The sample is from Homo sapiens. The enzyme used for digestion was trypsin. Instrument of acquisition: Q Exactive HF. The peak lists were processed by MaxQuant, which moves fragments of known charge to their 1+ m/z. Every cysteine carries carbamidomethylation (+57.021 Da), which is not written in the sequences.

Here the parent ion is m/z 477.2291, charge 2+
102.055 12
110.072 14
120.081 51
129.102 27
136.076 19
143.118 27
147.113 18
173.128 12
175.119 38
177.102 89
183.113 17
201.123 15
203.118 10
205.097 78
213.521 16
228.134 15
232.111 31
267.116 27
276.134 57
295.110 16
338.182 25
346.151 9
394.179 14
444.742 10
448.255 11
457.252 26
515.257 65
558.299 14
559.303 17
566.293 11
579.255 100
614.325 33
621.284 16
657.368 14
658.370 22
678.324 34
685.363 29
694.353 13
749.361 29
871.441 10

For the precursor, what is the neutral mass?
Taking the proton mass 1.00728 off the m/z and then multiplying by 2 gives 952.444 Da.

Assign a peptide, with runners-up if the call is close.
- GFAVGAM[Oxidation]ER	almost certain

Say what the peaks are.
y1 = 175.119, y5 = 579.255, y6 = 678.324, y7 = 749.361, b2 = 205.097, b3 = 276.134, y5-64 = 515.257, y6-64 = 614.325, y7-64 = 685.363, a2 = 177.102, internal AVG = 228.134, immonium E = 102.055, immonium F = 120.081

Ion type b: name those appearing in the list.
b2 and b3.

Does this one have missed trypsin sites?
Missed sites: 0.

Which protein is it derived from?
Trifunctional purine biosynthetic protein adenosine-3 (GART, P22102), residues 587 to 595.